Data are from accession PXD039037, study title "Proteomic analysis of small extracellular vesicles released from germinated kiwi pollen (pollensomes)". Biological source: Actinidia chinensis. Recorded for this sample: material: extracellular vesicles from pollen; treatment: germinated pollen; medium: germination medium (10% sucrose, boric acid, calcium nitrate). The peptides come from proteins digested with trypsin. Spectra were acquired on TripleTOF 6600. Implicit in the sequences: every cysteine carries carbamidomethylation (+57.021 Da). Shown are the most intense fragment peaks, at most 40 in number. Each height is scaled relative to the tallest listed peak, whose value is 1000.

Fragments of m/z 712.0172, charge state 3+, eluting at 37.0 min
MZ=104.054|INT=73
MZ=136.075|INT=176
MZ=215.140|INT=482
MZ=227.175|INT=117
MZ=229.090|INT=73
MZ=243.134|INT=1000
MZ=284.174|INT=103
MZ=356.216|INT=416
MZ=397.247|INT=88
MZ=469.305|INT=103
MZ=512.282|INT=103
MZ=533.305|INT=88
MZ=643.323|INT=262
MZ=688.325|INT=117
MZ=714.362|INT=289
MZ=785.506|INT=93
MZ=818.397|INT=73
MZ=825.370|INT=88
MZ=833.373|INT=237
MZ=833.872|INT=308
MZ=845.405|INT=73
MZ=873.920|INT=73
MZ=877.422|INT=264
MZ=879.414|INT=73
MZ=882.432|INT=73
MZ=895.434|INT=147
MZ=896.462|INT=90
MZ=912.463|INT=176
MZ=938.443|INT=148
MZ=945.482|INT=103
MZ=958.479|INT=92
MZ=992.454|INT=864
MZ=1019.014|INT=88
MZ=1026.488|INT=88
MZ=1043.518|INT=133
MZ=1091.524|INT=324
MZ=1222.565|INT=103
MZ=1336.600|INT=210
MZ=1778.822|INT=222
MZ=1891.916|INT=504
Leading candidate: IELLNNTNMVDYAMDIHK
Confidence: 99%
Modifications: none; Chemical formula: C92H148N24O30S2; Calculated monoisotopic mass: 2133.0235 Da; Precursor mass error: +3.0 ppm; Intensity explained: 81%; Backbone bonds with an ion: 12 of 17; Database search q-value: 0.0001; Stretches of unproven order: I1-E2, N5-T7, D15-I16, H17-K18
Explained peaks: 104.054 M immonium, 136.075 Y immonium, 215.140 a2, 227.175 LL internal, 243.134 b2, 284.174 y2, 356.216 b3, 469.305 b4, 512.282 y4, 643.323 y5, 714.362 y6, 833.373 y14 2+, 833.872 y14 2+ 13C, 877.422 y7, 912.463 b8, 992.454 y8, 1026.488 b9-NH3, 1043.518 b9, 1091.524 y9, 1222.565 y10, 1336.600 y11, 1778.822 y15, 1891.916 y16